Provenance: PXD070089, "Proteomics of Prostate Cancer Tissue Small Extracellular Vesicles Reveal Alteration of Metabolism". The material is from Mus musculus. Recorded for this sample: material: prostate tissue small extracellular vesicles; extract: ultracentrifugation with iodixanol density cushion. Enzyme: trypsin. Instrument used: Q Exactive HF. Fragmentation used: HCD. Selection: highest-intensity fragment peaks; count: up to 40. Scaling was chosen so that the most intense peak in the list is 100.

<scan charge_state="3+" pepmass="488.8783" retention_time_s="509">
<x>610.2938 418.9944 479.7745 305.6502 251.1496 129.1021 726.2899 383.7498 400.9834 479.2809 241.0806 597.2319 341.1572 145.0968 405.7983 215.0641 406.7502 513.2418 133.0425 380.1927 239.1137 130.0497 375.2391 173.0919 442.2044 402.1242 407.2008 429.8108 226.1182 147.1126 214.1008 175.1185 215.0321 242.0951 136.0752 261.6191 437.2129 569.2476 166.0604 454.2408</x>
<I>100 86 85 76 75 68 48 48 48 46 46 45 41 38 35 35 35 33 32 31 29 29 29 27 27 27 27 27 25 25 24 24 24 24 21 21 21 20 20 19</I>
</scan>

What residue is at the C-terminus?
Alanine (A).

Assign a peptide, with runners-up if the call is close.
IHEGC(+57.02)EEPATHNA
Confidence: 0.99
Alternative assignments: n/a

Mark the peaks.
341.1572 (y3); 442.2044 (y4); 513.2418 (y5); 610.2938 (y6); 305.6502 (y6++); 251.1496 (b2); 380.1927 (b3); 437.2129 (b4); 726.2899 (b6); 407.2008 (internal PATH); 133.0425 (immonium C(cam))

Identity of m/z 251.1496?
m/z 251.1496 corresponds to b2, i.e. the first 2 residues (IH), charge 1+.

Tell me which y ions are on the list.
y3, y4, y5 and y6.

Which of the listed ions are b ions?
b2, b3, b4 and b6.

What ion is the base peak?
It is y6 at m/z 610.2938: the last 6 residues (PATHNA), charge 1+.